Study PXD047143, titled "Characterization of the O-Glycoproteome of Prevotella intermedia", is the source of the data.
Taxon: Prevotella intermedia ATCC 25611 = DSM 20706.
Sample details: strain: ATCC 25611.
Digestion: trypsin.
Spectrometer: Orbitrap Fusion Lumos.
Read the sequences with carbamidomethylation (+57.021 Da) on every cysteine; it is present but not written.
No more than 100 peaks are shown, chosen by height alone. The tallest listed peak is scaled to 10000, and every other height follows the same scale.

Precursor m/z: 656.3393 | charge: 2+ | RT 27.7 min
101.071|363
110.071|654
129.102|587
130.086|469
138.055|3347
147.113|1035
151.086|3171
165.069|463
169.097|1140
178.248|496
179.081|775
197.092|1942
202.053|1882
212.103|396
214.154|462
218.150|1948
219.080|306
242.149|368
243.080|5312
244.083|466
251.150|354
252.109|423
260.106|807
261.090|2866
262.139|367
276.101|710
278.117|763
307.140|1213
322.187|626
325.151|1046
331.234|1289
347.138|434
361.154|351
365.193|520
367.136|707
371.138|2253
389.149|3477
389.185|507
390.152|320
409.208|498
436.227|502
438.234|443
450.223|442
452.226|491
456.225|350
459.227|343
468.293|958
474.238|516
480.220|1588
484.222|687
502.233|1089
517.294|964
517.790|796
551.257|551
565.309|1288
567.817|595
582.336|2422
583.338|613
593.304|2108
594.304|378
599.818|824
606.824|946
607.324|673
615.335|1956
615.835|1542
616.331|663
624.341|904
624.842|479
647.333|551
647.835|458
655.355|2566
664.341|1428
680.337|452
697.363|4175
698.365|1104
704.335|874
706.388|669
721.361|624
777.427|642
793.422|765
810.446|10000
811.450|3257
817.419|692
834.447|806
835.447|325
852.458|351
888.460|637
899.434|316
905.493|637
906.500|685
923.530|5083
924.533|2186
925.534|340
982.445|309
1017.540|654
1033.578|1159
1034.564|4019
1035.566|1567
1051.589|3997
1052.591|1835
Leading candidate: [+42.0106]-AM[+15.9949]QIIDNHLAK
ID confidence: leaning
Runners-up: none close
Neutral mass: 1310.664 Da
Fragment ions: {"810.446": "y7", "243.080": "b2-H2O", "923.530": "y8", "697.363": "y6", "1034.564": "y9-NH3", "1051.589": "y9", "389.149": "b3", "811.450": "y7 isotope", "261.090": "b2", "582.336": "y5", "371.138": "b3-H2O", "924.533": "y8 isotope", "218.150": "y2", "197.092": "b2-CH4SO", "1052.591": "y9 isotope", "480.220": "int(IDNH)", "1035.566": "y9-NH3 isotope", "331.234": "y3", "565.309": "y5-NH3", "1033.578": "y9-H2O", "698.365": "y6 isotope", "502.233": "b4", "325.151": "b3-CH4SO", "147.113": "y1", "517.294": "y9-H2O++", "468.293": "y4", "624.341": "precursor-CH4SO++", "599.818": "y10++", "793.422": "y7-NH3", "276.101": "int(M[+15.9949]Q)", "367.136": "int(DNH)", "484.222": "b4-H2O", "906.500": "y8-NH3", "110.071": "imm H", "322.187": "int(HLA)", "583.338": "y5 isotope", "567.817": "y10-CH4SO++", "129.102": "y1-H2O", "647.333": "precursor-H2O++", "365.193": "int(NHL)", "474.238": "a4", "389.185": "int(M[+15.9949]QI)", "436.227": "int(NHLA)", "624.842": "precursor-CH4SO++ isotope", "130.086": "y1-NH3", "244.083": "b2-H2O isotope", "214.154": "int(QI-CO)", "647.835": "precursor-H2O++ isotope", "680.337": "y6-NH3", "438.234": "b4-CH4SO", "252.109": "int(NH)", "242.149": "int(QI)", "101.071": "imm Q", "251.150": "int(HL)", "361.154": "a3", "925.534": "y8 2nd isotope", "390.152": "b3 isotope"}